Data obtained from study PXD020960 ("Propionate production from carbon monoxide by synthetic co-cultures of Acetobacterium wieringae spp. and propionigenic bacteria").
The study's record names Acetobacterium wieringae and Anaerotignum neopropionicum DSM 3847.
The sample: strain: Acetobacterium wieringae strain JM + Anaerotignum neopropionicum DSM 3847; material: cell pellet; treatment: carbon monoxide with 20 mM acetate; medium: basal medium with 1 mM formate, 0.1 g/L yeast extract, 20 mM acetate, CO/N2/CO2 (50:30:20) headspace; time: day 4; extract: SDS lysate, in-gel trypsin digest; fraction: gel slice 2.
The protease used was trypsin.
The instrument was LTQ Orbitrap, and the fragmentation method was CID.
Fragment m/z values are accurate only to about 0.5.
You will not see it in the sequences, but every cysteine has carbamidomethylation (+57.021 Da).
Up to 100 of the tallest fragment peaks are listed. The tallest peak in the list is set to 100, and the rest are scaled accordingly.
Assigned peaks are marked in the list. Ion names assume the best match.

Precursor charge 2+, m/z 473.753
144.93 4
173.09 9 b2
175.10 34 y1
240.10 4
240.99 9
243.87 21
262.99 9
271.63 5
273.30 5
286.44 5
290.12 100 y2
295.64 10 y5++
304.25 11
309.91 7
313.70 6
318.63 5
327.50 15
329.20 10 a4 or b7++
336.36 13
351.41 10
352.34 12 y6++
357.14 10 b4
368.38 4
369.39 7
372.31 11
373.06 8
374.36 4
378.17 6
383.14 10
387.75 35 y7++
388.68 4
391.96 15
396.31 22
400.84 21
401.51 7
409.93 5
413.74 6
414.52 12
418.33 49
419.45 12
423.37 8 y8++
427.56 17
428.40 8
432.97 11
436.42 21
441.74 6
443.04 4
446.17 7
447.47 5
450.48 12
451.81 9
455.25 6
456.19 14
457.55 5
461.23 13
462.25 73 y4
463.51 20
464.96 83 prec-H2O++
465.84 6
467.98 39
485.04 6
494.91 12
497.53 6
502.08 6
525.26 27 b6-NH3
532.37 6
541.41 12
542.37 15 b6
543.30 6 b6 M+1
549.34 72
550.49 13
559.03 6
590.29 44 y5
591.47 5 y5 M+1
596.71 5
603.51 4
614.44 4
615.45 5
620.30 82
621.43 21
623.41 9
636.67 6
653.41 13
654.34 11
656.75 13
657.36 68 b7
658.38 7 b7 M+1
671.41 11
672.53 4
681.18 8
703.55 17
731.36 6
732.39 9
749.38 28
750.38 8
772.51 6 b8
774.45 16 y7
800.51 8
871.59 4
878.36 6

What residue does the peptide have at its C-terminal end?
Residue: arginine (R).

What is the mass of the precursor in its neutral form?
945.491 Da, obtained as 2 × (m/z − 1.00728).

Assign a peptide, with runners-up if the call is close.
TAAIKGDDR - 99%

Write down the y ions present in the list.
y1, y2, y4, y5, y6, y7 and y8.

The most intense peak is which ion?
m/z 290.12, ion y2, the last 2 residues (DR), charge 1+.

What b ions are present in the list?
b2, b4, b6, b7 and b8.

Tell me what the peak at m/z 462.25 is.
m/z 462.25 represents y4, namely the last 4 residues (GDDR), charge 1+.